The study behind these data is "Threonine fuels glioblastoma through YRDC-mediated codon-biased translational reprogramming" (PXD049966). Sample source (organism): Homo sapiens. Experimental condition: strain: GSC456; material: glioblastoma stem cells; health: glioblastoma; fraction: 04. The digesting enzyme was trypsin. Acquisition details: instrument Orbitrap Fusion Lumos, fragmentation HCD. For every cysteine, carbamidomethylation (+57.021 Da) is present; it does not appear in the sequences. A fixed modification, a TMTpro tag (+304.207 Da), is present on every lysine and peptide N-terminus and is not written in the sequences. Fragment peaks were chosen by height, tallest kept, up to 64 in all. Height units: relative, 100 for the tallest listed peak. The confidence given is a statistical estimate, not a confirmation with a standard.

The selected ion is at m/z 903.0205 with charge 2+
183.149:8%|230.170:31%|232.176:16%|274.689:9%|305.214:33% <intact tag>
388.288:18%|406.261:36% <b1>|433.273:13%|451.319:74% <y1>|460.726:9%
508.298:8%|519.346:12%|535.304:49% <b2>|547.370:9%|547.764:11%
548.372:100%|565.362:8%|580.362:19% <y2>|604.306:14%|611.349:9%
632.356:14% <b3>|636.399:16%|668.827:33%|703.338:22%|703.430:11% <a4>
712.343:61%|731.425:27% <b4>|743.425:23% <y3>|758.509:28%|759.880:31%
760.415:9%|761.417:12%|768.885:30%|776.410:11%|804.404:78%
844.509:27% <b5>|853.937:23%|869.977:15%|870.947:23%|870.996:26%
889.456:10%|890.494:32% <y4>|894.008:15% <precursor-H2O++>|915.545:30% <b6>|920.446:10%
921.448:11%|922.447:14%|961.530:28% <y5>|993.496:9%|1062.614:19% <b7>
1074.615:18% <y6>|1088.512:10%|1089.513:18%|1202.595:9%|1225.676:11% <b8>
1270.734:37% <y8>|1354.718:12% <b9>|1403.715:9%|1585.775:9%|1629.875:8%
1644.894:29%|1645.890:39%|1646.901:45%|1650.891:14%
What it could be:
1. TEPVIAFYEK (0.99)
PTMs: only the fixed ones; Molecular formula: C73[13C]14H135N13[15N]4O23; Theoretical neutral mass: 1804.0268 Da; Precursor mass error: -0.2 ppm; Explained intensity: 35%; Bonds covered: 9 of 9; Organism: Homo sapiens; Measured neutral mass: 1804.026 Da; Peptide ends: one end was not made by the enzyme